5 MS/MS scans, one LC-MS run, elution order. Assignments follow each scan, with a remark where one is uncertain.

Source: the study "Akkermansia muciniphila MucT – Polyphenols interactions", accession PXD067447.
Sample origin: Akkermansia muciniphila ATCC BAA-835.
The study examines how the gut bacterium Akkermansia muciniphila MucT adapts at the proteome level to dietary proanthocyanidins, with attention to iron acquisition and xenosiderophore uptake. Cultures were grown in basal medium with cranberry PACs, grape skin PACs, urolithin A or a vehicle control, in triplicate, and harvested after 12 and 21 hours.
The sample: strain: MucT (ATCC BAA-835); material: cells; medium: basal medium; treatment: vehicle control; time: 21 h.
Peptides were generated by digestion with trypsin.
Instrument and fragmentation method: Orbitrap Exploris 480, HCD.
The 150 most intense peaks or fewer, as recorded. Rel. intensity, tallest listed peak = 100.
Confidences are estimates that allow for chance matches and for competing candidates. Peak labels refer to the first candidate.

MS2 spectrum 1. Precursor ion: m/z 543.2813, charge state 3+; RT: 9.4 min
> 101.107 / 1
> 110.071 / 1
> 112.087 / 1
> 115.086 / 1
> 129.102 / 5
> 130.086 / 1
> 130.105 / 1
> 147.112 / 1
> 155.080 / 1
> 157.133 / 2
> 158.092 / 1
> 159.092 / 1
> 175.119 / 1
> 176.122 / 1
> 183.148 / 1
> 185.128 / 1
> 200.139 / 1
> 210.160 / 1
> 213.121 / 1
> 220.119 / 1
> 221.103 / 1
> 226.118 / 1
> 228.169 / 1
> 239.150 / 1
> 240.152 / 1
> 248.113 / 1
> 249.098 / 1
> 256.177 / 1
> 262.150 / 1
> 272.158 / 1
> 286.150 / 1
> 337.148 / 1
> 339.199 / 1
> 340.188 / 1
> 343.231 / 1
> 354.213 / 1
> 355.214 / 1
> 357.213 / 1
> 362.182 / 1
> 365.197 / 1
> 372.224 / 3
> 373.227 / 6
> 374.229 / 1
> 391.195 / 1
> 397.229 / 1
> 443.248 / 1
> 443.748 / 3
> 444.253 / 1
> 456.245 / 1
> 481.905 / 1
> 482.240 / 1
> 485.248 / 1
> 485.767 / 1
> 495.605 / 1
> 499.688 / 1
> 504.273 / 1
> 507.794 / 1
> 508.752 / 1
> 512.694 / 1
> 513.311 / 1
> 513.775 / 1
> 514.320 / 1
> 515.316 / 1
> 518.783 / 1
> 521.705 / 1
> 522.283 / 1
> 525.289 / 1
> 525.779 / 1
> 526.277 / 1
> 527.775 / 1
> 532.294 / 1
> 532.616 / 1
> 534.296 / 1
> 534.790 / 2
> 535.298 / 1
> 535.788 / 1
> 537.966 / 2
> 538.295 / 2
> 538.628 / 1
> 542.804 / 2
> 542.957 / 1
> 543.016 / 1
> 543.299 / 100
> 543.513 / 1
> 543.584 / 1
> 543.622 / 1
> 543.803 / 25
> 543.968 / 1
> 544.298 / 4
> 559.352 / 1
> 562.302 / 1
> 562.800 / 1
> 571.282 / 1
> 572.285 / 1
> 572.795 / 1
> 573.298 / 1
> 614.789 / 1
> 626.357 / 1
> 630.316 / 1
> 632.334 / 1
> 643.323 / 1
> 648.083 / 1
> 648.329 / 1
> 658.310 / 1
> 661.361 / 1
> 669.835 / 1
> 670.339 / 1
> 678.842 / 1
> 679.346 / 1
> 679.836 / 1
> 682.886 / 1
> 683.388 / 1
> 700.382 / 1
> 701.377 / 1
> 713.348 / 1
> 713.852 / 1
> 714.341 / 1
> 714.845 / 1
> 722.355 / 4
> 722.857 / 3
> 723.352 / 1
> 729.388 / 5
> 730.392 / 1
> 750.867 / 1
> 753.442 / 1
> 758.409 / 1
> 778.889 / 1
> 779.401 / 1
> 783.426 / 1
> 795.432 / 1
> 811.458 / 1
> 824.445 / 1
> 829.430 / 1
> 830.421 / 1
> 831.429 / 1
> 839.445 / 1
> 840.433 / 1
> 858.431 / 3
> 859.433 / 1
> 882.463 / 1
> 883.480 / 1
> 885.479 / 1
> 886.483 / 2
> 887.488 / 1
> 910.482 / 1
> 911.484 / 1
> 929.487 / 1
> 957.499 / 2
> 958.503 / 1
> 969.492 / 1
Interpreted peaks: 101.107 is K immonium | 110.071 is H immonium | 112.087 is R-17 immonium | 129.102 is y1-18 | 130.086 is y1-17 | 130.105 is y1-18 isotope | 147.112 is y1 | 157.133 is a2 | 185.128 is b2 | 200.139 is y2-18 | 272.158 is b3 | 286.150 is y5-18^2+ | 481.905 is y12^3+ | 482.240 is y12^3+ isotope | 572.285 is y5-17 | 572.795 is y9^2+ | 630.316 is y10^2+ | 669.835 is y11-18^2+ | 670.339 is y11-17^2+ | 678.842 is y11^2+ | 679.346 is y11^2+ isotope | 713.348 is y12-18^2+ | 713.852 is y12-17^2+ | 722.355 is y12^2+ | 722.857 is y12^2+ isotope | 778.889 is y13^2+
Putative peptide: ALSPDERNRFHSAK (probable, 90%)
Mods: none
Precursor mass error: -0.4 ppm
Explained intensity: 10%
Protein: Serine/threonine protein kinase (Amuc_1994, B2UP34)
Location: 276-289
Species: Akkermansia muciniphila

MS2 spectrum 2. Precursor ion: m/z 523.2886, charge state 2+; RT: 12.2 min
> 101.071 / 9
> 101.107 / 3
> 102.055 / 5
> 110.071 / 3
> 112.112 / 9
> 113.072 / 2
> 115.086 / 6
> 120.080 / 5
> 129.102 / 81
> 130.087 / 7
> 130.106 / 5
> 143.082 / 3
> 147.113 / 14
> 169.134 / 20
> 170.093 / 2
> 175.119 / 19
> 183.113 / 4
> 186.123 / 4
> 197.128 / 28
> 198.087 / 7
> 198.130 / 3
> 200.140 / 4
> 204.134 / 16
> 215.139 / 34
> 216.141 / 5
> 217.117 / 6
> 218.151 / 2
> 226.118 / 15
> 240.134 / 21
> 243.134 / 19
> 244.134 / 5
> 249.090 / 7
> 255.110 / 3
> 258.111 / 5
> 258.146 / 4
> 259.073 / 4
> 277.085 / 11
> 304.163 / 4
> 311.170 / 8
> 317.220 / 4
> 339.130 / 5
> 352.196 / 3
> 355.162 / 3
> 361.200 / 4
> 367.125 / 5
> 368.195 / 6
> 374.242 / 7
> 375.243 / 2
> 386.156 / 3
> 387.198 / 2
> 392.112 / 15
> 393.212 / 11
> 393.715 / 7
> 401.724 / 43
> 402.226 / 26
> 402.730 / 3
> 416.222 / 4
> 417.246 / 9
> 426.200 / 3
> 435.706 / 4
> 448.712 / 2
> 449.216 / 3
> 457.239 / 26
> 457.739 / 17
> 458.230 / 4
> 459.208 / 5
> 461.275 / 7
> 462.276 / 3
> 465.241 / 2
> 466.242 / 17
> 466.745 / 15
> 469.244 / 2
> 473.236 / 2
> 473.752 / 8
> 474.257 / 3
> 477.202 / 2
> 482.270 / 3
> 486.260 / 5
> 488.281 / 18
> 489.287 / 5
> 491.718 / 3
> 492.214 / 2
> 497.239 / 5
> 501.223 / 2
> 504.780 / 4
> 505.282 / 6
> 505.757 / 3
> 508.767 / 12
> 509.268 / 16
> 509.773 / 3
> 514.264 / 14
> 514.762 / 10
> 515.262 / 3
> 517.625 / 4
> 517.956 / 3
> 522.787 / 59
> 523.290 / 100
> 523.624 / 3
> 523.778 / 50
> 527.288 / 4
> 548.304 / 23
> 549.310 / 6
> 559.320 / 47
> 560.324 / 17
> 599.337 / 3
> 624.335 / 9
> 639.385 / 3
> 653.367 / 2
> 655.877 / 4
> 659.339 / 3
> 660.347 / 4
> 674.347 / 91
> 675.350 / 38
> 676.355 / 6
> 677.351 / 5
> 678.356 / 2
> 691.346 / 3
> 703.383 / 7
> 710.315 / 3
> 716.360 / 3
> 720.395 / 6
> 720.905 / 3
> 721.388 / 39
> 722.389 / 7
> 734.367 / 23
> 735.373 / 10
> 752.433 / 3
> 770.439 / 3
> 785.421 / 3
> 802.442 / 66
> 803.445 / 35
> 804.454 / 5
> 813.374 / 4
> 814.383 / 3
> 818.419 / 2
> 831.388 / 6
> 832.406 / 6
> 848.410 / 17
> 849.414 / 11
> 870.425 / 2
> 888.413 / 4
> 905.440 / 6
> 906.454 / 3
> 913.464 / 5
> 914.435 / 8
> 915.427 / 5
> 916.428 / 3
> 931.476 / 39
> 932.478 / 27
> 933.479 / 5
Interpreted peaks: nothing assigned
Putative peptide: no peptide assigned

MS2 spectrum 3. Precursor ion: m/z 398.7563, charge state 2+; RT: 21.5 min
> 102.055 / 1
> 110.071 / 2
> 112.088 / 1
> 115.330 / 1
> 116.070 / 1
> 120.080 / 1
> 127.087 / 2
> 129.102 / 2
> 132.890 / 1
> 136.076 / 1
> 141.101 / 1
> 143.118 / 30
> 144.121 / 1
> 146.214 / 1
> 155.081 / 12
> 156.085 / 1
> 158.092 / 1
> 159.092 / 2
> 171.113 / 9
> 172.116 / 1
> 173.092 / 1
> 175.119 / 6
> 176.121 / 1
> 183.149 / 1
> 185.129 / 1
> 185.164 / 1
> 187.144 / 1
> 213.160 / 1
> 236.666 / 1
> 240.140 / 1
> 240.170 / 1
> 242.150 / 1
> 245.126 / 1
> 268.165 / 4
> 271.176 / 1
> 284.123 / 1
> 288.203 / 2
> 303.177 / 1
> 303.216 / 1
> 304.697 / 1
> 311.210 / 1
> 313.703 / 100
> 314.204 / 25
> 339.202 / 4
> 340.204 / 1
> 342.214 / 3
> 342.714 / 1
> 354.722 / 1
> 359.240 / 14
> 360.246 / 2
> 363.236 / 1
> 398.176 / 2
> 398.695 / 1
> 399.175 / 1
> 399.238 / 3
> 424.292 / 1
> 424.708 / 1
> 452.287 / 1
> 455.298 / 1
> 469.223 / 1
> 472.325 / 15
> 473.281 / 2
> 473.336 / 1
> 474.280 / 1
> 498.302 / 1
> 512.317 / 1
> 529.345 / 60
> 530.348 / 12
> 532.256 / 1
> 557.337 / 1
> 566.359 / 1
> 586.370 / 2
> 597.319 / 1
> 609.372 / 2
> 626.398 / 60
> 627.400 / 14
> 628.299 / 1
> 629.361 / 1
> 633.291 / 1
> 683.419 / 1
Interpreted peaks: 112.088 is R-17 immonium | 127.087 is PG-28 internal | 143.118 is a2 | 144.121 is a2 isotope | 155.081 is PG internal | 156.085 is PG internal isotope | 158.092 is y1-17 | 171.113 is b2 | 172.116 is b2 isotope | 175.119 is y1 | 176.121 is y1 isotope | 185.129 is IA internal | 236.666 is y4^2+ | 240.170 is a3 | 242.150 is GIA internal | 268.165 is b3 | 271.176 is y2-17 | 288.203 is y2 | 313.703 is y6^2+ | 314.204 is y6^2+ isotope | 339.202 is PGIA internal | 340.204 is PGIA internal isotope | 342.214 is y3-17 | 354.722 is y7-17^2+ | 359.240 is y3 | 360.246 is y3 isotope | 363.236 is y7^2+ | 452.287 is PGIAI internal | 455.298 is y4-17 | 472.325 is y4 | 512.317 is y5-17 | 529.345 is y5 | 530.348 is y5 isotope | 609.372 is y6-17 | 626.398 is y6 | 627.400 is y6 isotope
Putative peptide: AVPGIAIR (probable, 95%)
Mods: none
Precursor mass error: +1.7 ppm
Explained intensity: 92%
Protein: Ribosomal protein uS12 methylthiotransferase RimO (rimO, B2ULZ9)
Location: 313-320
Species: Akkermansia muciniphila

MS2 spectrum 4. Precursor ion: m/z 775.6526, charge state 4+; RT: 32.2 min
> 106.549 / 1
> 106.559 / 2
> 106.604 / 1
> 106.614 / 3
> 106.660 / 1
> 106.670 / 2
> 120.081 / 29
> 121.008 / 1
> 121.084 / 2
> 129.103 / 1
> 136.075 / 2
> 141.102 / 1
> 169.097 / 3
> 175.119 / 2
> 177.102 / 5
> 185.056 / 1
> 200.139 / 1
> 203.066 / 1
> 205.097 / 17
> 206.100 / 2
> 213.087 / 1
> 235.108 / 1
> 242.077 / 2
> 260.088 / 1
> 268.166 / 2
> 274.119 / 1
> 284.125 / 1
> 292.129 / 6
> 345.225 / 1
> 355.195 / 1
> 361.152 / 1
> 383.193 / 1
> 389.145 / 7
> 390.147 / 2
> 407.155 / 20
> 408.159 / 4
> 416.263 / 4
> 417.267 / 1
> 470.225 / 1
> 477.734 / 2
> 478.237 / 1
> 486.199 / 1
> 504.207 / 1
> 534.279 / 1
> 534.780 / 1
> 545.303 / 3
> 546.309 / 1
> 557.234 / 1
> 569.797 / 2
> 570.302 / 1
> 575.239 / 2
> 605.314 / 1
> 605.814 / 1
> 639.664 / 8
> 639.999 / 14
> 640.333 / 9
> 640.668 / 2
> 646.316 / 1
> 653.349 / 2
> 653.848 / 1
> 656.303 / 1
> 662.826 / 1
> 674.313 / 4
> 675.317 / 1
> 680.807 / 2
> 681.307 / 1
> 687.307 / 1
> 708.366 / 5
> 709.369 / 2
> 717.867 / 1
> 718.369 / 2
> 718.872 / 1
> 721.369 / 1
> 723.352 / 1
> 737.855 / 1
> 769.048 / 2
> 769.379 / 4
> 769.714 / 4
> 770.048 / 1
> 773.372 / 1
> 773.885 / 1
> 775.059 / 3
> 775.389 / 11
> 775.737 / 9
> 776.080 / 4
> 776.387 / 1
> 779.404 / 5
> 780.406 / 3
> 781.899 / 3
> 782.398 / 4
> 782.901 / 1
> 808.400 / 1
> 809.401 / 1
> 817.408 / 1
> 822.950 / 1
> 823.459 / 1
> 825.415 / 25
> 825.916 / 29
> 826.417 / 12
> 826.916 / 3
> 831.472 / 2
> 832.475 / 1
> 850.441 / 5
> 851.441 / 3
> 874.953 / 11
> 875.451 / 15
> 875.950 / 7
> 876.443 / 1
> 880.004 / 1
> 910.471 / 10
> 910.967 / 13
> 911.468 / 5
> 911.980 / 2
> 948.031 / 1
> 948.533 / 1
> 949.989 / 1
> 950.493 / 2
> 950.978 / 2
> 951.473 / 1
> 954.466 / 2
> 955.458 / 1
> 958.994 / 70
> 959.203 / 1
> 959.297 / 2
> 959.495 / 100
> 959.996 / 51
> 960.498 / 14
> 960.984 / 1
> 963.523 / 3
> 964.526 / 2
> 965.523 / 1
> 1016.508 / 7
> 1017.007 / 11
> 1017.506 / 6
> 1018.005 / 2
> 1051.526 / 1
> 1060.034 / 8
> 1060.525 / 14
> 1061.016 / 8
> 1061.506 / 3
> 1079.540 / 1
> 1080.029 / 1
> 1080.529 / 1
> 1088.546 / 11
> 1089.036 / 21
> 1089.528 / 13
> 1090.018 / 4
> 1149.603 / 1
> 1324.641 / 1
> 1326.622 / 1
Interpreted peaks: nothing assigned
Putative peptide: none found
Several fragments fit a peptide of similar m/z: FGSDPAVSQERADIAAYEAAVR/3 at m/z 775.05, with 175.119 is y1 | 205.097 is b2 | 292.129 is b3 | 345.225 is y3 | 407.155 is b4 | 416.263 is y4 | 504.207 is b5 | 545.303 is y5 | 674.313 is b7 | 708.366 is y6 | 779.404 is y7 | 850.441 is y8 | 963.523 is y9

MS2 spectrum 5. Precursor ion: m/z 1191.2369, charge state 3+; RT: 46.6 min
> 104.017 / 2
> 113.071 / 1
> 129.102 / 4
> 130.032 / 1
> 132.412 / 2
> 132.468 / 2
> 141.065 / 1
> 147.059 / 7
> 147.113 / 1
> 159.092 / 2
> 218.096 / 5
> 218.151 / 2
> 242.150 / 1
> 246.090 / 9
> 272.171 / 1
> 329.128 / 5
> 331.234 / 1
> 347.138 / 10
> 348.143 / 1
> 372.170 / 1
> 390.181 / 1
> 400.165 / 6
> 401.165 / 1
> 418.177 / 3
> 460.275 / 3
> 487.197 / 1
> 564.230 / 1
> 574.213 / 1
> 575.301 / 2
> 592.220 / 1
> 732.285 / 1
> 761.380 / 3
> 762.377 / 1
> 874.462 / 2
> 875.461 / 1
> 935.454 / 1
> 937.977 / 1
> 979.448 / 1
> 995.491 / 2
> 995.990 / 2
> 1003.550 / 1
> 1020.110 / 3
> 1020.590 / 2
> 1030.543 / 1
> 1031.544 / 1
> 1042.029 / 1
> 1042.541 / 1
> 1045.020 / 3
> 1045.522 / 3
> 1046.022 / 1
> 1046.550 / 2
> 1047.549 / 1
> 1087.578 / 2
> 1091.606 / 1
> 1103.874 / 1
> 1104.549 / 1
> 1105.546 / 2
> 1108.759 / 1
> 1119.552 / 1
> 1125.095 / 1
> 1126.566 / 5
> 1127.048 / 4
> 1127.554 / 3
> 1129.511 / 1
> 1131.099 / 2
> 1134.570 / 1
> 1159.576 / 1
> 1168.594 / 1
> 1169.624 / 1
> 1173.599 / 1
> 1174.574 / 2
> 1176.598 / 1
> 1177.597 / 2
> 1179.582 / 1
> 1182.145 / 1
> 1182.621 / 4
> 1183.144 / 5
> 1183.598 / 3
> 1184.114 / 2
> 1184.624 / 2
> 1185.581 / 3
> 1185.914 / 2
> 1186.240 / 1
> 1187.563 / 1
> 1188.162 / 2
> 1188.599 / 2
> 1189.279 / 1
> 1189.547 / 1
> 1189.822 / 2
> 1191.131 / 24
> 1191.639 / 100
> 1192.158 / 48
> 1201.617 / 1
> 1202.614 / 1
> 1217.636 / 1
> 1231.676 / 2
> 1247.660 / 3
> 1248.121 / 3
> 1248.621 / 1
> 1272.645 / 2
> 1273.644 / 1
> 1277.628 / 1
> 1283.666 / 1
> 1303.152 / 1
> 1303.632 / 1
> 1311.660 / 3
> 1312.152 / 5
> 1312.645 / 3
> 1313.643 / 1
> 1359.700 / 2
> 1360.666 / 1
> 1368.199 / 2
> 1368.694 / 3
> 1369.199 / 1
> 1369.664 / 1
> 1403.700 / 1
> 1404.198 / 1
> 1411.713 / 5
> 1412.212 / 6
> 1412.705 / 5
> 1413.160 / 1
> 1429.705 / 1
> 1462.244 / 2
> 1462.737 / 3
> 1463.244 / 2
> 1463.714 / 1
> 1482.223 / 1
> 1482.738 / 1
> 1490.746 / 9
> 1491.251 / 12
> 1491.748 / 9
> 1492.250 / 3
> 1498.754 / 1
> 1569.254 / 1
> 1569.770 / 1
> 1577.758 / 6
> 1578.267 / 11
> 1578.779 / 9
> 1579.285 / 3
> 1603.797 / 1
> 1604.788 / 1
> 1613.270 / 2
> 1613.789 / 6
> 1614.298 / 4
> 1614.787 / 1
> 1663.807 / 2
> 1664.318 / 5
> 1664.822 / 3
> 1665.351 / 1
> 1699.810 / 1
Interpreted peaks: nothing assigned
Putative peptide: not identified